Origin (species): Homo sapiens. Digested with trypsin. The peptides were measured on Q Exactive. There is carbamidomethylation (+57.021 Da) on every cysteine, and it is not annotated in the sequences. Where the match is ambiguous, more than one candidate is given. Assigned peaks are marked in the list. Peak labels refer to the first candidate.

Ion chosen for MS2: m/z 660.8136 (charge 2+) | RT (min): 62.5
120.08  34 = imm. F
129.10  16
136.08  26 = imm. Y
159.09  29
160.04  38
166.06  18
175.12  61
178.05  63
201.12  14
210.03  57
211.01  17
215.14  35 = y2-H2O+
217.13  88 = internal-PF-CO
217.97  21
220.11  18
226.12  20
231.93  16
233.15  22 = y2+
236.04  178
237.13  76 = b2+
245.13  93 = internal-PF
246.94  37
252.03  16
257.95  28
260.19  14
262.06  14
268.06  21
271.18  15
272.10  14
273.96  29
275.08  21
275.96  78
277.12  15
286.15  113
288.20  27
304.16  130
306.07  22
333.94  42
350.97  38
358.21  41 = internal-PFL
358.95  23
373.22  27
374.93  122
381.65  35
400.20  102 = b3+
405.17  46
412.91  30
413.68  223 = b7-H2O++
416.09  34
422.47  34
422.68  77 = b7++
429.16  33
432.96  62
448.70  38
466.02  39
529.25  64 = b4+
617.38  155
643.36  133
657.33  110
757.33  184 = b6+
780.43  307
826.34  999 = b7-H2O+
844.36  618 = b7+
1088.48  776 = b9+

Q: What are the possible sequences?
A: VHYENNSPFLT (0.99)

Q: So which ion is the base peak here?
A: The signal at m/z 826.34 is annotated b7-H2O+: the first 7 residues (VHYENNS), charge 1+ after loss of water.